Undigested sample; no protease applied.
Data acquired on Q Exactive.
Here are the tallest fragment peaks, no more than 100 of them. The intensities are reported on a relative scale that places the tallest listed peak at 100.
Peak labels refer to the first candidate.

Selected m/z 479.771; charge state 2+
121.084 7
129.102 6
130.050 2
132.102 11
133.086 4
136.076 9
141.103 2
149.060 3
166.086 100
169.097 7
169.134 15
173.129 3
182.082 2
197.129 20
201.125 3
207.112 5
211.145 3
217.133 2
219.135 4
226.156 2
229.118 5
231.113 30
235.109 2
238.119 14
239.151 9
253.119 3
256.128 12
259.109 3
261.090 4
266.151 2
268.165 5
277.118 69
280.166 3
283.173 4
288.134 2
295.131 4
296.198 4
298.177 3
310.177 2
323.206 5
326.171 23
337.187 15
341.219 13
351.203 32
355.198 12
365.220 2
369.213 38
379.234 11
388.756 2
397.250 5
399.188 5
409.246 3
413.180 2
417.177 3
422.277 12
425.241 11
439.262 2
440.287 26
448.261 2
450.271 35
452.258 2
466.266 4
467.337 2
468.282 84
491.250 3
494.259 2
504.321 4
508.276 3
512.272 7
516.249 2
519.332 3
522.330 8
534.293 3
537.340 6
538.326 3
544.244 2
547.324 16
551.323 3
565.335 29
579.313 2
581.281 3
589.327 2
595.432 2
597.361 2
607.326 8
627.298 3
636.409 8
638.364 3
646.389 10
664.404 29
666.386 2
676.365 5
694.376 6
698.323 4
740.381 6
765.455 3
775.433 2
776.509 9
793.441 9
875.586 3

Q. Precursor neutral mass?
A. Neutral mass = 2 × (m/z − 1.00728) = 957.527 Da.

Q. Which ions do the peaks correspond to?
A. 166.09 -> y1 | 295.13 -> y2 | 491.25 -> y4 | 197.13 -> b2 | 268.17 -> b3 | 355.20 -> b4 | 468.28 -> b5 | 565.34 -> b6 | 664.40 -> b7 | 793.44 -> b8 | 277.12 -> y2-H2O | 337.19 -> b4-H2O | 450.27 -> b5-H2O | 547.32 -> b6-H2O | 646.39 -> b7-H2O | 775.43 -> b8-H2O | 169.13 -> a2 | 440.29 -> a5 | 537.34 -> a6 | 636.41 -> a7 | 765.46 -> a8 | 141.10 -> int. PA-CO | 169.10 -> int. PA | 173.13 -> int. SL-CO | 201.13 -> int. SL | 211.15 -> int. LP | 229.12 -> int. VE | 238.12 -> int. PAS-H2O | 256.13 -> int. PAS | 280.17 -> int. SLP-H2O | 298.18 -> int. SLP | 326.17 -> int. PVE | 369.21 -> int. PASL | 466.27 -> int. PASLP

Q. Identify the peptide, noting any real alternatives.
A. VPASLPVEF, probability 0.90 or PVASLPVEF, probability 0.05

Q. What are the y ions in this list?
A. y1, y2 and y4.